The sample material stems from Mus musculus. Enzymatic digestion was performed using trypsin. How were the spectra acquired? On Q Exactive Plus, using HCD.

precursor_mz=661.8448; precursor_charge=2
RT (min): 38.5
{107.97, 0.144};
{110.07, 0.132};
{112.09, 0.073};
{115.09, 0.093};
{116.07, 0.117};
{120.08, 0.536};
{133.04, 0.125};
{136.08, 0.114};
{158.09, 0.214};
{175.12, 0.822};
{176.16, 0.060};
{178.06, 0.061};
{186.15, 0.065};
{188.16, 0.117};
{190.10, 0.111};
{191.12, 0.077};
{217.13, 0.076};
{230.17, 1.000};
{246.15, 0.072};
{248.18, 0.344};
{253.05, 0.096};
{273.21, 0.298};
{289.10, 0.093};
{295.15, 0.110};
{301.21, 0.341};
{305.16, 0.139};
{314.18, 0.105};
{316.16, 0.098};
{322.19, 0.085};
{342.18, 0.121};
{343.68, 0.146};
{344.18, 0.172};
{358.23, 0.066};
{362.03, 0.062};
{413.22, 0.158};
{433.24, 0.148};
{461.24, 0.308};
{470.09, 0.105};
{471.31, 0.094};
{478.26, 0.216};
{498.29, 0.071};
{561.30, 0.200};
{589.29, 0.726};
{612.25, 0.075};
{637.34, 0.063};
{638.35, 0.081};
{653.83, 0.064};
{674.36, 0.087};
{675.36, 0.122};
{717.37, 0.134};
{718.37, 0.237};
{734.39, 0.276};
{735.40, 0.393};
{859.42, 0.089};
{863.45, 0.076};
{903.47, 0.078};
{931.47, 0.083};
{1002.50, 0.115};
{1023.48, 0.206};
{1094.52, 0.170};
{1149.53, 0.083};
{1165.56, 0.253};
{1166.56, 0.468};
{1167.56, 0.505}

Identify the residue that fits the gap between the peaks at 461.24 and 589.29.
Measured gap 128.05 versus residue mass 128.06: a match to glutamine (Q).

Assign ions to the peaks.
175.12 [y1], 322.19 [y2], 637.34 [y5], 734.39 [y6], 301.21 [b1], 461.24 [b2], 589.29 [b3], 158.09 [y1-NH3], 305.16 [y2-NH3], 717.37 [y6-NH3], 273.21 [a1], 433.24 [a2], 561.30 [a3], 316.16 [int. PFA], 342.18 [int. PPF], 413.22 [int. PPFA], 112.09 [immonium R-NH3], 120.08 [immonium F], 133.04 [immonium C(cam)], 230.17 [whole tag]

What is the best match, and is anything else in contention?
(tmt)-AC(cam)QPPFAFR (99%)

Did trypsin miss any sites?
None were missed.